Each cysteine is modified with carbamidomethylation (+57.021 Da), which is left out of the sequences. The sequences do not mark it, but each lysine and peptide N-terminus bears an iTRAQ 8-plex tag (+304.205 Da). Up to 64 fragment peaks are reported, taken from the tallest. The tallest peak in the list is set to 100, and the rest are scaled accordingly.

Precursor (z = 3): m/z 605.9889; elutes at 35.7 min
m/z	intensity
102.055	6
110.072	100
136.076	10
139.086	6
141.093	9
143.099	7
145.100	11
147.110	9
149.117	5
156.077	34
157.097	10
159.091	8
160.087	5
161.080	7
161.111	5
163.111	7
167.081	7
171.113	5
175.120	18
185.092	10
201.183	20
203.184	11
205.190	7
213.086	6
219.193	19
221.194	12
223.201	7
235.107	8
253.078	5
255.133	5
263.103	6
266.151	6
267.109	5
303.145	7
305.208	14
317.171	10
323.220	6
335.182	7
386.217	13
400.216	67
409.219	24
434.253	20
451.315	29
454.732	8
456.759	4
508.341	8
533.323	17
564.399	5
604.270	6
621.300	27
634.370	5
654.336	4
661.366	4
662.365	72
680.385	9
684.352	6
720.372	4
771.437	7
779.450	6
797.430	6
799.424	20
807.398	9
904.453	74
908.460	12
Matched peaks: 102.055 immonium E | 110.072 immonium H | 136.076 immonium Y | 157.097 int. PS-CO | 161.080 y2-NH3^2+ | 167.081 int. PS-H2O | 175.120 y1 | 185.092 int. PS | 213.086 int. PD | 235.107 int. AY | 267.109 int. EH | 400.216 b4^2+ | 409.219 y3 | 434.253 b1 | 456.759 b5^2+ | 533.323 b2 | 604.270 y5-NH3 | 621.300 y5 | 634.370 a3 | 662.365 b3 | 720.372 y6 | 799.424 b4 | 807.398 y7 | 904.453 y8
Candidate: EVEHLPSVPDAYR
Probability correct: 99%
PTMs: only the fixed ones
Elemental formula: C74[13C]7H126N21[15N]O25
Backbone bonds with an ion: 10 of 12
Stretches of unproven order: P9-D10, A11-Y12

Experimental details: Taxonomy: Penaeus vannamei. The sample: material: hepatopancreas; treatment: white spot syndrome virus infection; time: 12 h post infection. Enzyme: trypsin. Acquisition was done on Q Exactive HF.